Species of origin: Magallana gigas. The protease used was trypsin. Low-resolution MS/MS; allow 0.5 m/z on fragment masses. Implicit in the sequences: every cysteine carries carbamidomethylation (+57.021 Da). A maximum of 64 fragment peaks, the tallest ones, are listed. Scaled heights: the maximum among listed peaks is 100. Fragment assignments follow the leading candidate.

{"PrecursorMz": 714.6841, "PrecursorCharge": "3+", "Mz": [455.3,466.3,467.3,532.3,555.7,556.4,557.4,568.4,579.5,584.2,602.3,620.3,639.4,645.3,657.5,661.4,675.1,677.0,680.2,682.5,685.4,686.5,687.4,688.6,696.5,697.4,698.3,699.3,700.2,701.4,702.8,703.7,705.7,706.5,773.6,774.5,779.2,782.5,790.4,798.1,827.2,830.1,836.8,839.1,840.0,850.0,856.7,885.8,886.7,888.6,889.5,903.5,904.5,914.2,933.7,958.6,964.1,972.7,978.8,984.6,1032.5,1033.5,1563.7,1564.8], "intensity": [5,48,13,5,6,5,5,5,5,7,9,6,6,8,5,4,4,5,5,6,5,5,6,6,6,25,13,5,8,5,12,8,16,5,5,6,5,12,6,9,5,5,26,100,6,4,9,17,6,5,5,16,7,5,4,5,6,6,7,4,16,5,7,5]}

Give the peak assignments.
y4 = 466.3, y5 +L = 579.5, y11^2 = 620.3, y12^2 +L = 677.0, y15^2 +PFD = 856.7, y16^2 +D = 914.2, y17^2 +E = 978.8, b7 = 790.4, b8 +L = 903.5, b9 +E = 1032.5, b12^2 +PFS = 682.5, b14 +AE = 1563.7, b14^2 = 782.5, b15^2 +L = 839.1, b18^2 +PPP = 984.6, y4+i = 467.3, b8+i = 904.5, b9+i = 1033.5, b14+i = 1564.8

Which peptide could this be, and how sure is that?
SVEDPFDLEPFSAELPPPR
Match confidence: 99%
Other candidates: -

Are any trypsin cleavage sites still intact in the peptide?
No.

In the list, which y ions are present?
y4, y5, y11, y12, y15, y16 and y17.

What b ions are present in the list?
b7, b8, b9, b12, b14, b15 and b18.

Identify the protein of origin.
SHC-transforming protein 1 (CGI_10004053, K1QI67), residues 348 to 366; it is shared, with other genes numbering 1.